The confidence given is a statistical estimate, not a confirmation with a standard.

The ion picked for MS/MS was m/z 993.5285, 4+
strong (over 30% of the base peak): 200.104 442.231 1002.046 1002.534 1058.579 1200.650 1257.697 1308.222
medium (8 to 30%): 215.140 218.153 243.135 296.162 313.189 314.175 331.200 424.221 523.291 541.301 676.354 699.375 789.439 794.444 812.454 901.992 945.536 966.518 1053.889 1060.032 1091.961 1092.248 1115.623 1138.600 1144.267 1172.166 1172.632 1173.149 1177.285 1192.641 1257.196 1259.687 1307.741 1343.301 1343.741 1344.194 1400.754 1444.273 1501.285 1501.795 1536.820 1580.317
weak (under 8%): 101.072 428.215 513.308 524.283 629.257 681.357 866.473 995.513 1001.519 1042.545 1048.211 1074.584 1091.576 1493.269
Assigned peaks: 101.072 -> imm(Q), 200.104 -> int. AQ, 215.140 -> a2, 218.153 -> y2, 243.135 -> b2, 296.162 -> b3-H2O, 313.189 -> int. IAQ, 314.175 -> b3, 424.221 -> b4-H2O, 442.231 -> b4, 513.308 -> a5, 523.291 -> b5-H2O, 524.283 -> b5-NH3, 541.301 -> b5, 676.354 -> y6, 681.357 -> b7-H2O, 699.375 -> b7, 789.439 -> y7, 794.444 -> b8-H2O, 812.454 -> b8, 866.473 -> y16²⁺, 901.992 -> y17²⁺, 945.536 -> y9, 966.518 -> y18²⁺, 1002.046 -> y19²⁺, 1053.889 -> y31³⁺, 1058.579 -> y20²⁺, 1074.584 -> y10, 1091.576 -> y32³⁺, 1144.267 -> y34³⁺, 1177.285 -> y35³⁺, 1200.650 -> y23²⁺, 1257.196 -> y24²⁺, 1257.697 -> y24²⁺ M+1, 1259.687 -> y12, 1307.741 -> y25²⁺, 1400.754 -> y27²⁺, 1444.273 -> y28²⁺, 1501.285 -> y29²⁺, 1501.795 -> y29²⁺ M+1, 1536.820 -> y30²⁺, 1580.317 -> y31²⁺
Match: EIAQVGTISANSDATIGNIIAEAMNKVGKEGVITVEEAK [near certain]
Modified residues: none
Chemical formula: C169H288N46O61S
Monoisotopic mass: 3970.0569 Da
Precursor error: +7.1 ppm
Explained intensity: 71%
Backbone bonds with an ion: 24 of 38
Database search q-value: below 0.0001
Protein: Chaperonin GroEL (groL, A0A4V0YRB5)
Residues: 143-181
Observed mass: 3970.085 Da
Stretches of unproven order: E1-I2, G6-T7, D13-A14, G17-I19, M24-V27, G28-K29, G31-V32, T34-E37, A38-K39

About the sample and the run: Recorded for this sample: material: cells; genotype: wild type; treatment: electron donor: ethanol; dose: 20 mM; medium: sulfate basal medium with cobalt and vitamin B12; time: mid-exponential phase. Enzyme: trypsin. Data were collected with HCD fragmentation on Orbitrap Exploris 480.